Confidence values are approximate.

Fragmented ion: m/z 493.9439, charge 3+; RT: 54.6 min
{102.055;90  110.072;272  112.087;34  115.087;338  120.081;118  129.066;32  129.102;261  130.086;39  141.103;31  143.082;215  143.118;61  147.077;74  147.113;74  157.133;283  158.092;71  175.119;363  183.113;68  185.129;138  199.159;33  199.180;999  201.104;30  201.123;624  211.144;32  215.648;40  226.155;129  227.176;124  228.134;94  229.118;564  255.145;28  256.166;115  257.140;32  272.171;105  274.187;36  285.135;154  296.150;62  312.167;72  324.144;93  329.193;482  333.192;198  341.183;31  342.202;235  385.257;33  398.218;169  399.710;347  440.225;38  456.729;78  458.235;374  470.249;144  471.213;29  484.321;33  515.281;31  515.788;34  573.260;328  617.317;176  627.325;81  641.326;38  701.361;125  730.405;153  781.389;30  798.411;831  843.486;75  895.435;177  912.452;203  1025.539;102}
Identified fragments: immonium E (102.06), immonium R-NH3 (112.09), y1-NH3 (158.09), y1 (175.12), a2 (199.18), int. ID-CO (201.12), int. PK (226.16), b2 (227.18), int. LN (228.13), int. ID (229.12), y3-NH3 (312.17), y3 (329.19), int. PKD (341.18), b3 (342.20), y7^2 (399.71), y4-H2O (440.23), y8^2 (456.73), y4 (458.24), y5 (573.26), y11^2 (627.33), y6 (701.36), y7-NH3 (781.39), y7 (798.41), y8-NH3 (895.44), y8 (912.45), y9 (1025.54)
First choice: LIDLLNPKDEPGR (about even, 50%) / LIDILNPKDEPGR (about even, 50%)
The sequence fits with Ile and with Leu.
Precursor neutral mass: 1478.810 Da

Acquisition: The sample was prepared from Hyphomicrobium sp. MC8b. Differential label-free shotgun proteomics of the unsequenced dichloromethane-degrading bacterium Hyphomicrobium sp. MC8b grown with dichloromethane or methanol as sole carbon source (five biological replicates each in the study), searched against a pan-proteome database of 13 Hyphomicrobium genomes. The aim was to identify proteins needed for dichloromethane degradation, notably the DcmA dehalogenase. Sample details: strain: MC8b; material: cells; medium: mineral minimal medium; time: exponential phase; genome: PRJEB40967. Cleaved with trypsin. Tandem mass spectra were obtained on Q Exactive HF.